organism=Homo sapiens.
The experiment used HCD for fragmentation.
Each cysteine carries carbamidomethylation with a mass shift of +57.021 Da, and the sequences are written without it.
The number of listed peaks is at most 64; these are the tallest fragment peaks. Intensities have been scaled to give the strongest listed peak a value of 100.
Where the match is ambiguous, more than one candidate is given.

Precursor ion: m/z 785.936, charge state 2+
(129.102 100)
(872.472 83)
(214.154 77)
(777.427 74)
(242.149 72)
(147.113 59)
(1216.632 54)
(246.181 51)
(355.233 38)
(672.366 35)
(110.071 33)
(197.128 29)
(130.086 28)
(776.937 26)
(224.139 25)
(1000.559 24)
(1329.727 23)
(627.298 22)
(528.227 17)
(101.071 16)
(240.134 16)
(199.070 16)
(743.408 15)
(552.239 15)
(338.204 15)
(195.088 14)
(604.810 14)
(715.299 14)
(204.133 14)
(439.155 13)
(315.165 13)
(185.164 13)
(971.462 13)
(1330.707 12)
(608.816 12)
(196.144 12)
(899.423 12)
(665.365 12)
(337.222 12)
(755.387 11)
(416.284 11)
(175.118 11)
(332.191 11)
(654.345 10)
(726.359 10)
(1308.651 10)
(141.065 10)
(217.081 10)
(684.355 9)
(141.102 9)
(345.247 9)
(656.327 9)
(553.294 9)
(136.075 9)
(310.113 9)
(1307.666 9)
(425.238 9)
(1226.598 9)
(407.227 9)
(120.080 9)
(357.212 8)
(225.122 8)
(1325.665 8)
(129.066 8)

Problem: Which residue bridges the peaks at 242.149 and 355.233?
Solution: gap=113.084; residue=leucine or isoleucine (L/I); residue mass=113.084

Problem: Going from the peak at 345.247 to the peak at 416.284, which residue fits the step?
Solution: The peaks are 71.037 apart, matching alanine (A) with residue mass 71.037.

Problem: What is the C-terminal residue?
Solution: Lysine, symbol K.

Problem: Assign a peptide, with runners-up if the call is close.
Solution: QLISEKPETEAVVK (prob. 0.99)

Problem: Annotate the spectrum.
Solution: [(101.071, "a1"), (129.102, "y1-H2O"), (130.086, "y1-NH3"), (147.113, "y1"), (199.070, "internal-SE-H2O"), (214.154, "a2"), (217.081, "internal-SE"), (224.139, "b2-H2O"), (225.122, "b2-NH3"), (242.149, "b2"), (246.181, "y2"), (337.222, "b3-H2O"), (338.204, "b3-NH3"), (345.247, "y3"), (355.233, "b3"), (416.284, "y4"), (425.238, "b4-NH3"), (528.227, "internal-PETEA"), (553.294, "b5-H2O"), (604.810, "b11-H2O^2"), (608.816, "y11^2"), (627.298, "internal-PETEAV"), (654.345, "b12-H2O^2"), (665.365, "y12^2"), (776.937, "precursor-H2O^2"), (777.427, "precursor-NH3^2"), (872.472, "y8"), (1000.559, "y9"), (1216.632, "y11"), (1307.666, "b12-H2O"), (1308.651, "b12-NH3"), (1329.727, "y12")]

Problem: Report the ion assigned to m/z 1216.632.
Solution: The ion y11 gives the peak at m/z 1216.632; it corresponds to the last 11 residues (SEKPETEAVVK), charge 1+.

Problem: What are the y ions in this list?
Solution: y1, y2, y3, y4, y8, y9, y11 and y12.

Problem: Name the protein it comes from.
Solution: Spectrin beta chain, non-erythrocytic 1 (SPTBN1, Q01082), residues 1339 to 1352.